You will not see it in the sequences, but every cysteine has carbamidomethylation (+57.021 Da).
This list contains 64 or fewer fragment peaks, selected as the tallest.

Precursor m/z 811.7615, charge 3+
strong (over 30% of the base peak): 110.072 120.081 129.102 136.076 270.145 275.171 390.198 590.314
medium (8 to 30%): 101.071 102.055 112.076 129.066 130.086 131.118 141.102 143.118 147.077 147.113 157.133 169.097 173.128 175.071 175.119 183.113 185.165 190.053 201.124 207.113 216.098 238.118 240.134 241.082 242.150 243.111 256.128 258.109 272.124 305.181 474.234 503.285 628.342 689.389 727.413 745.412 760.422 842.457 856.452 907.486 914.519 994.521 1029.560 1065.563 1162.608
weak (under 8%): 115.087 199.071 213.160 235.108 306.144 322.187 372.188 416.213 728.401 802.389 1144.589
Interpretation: SSLQESGLKVNQPASFAVSLN(deam)GAK
Est. probability: 99%
Mods: deamidation on N21
Theoretical neutral mass: 2432.2547 Da
Mass error: +3.3 ppm
Explained intensity: 69%
From protein: Filamin-A (FLNA, P21333)
Species: Homo sapiens
Measured neutral mass: 2432.263 Da
Fragment ions: y_1 (147.113) | y_3 (275.171) | y_4 (390.198) | y_5 (503.285) | y_6 (590.314) | y_7 (689.389) | y_8 (760.422) | y_9 (907.486) | y_10 (994.521) | y_11 (1065.563) | y_12 (1162.608) | b_2 (175.071) | b_4 (416.213) | b_8 (802.389) | b_10 (1029.560) | y_1-H2O (129.102) | y_1-NH3 (130.086) | y_2-NH3 (201.124) | y_4-H2O (372.188) | y_12-H2O (1144.589) | b_3-H2O (270.145) | a_2 (147.077) | internal-GA (129.066) | internal-PA-CO (141.102) | internal-PA (169.097) | internal-SF-CO (207.113) | internal-SF (235.108) | internal-PAS-H2O (238.118) | internal-LQ (242.150) | internal-NQ (243.111) | internal-PAS (256.128) | internal-QE (258.109) | internal-ASF (306.144) | internal-PASFA (474.234) | immonium Q (101.071) | immonium E (102.055) | immonium F (120.081)

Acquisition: The sample was sourced from Homo sapiens. Experimental condition: material: peripheral blood mononuclear cells; treatment: inflammatory stimulation; extract: nuclear proteins; method: Q Exactive LC-MS/MS. Ions fragmented via HCD.